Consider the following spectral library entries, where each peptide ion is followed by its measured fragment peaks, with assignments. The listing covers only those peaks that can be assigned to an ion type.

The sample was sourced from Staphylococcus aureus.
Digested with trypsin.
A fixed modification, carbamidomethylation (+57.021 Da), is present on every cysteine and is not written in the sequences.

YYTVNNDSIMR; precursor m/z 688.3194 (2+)
136.076|100 imm(Y)
1049.506|74 y9
299.139|73 a2
849.389|69 y7
948.457|36 y8
327.134|27 b2
410.170|20 b3-H2O
506.277|20 y4
173.129|18 int(TV-CO)
735.344|16 y6
175.119|13 y1
428.183|13 b3
621.307|9 y5
201.124|9 int(TV)
1212.567|7 y10
306.160|7 y2
183.113|6 int(TV-H2O)
1032.478|6 y9-NH3
265.118|5 int(YT)
1031.493|3 y9-H2O
509.245|3 b4-H2O
598.277|3 y10-NH3(2+)
237.123|3 int(YT-CO)
419.248|3 y3
Probability correct: 0.99

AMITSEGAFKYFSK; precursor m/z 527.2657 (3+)
129.103|100 y1-H2O
175.090|83 a2
632.816|45 y11(2+)
203.085|41 b2
582.289|30 y10(2+)
120.081|28 imm(F)
147.113|26 y1
187.144|26 int(IT-CO)
1163.567|24 y10
215.139|20 int(IT)
234.145|19 y2
217.137|17 int(MI-CO)
819.442|16 y6
189.087|15 int(TS)
689.861|15 y12(2+) M+1
130.087|15 y1-NH3
136.076|14 imm(Y)
544.281|14 y4
689.357|11 y12(2+)
1076.543|11 y9
672.373|11 y5
538.778|9 y9(2+)
161.092|9 int(TS-CO)
474.254|8 y8(2+)
381.215|8 y3
197.129|8 int(IT-H2O)
1264.625|7 y11
623.814|7 y11-H2O(2+)
171.077|6 int(TS-H2O)
216.136|6 y2-H2O
890.487|6 y7
529.772|6 y9-H2O(2+)
245.132|6 int(MI)
276.171|5 int(FK)
Probability correct: 0.99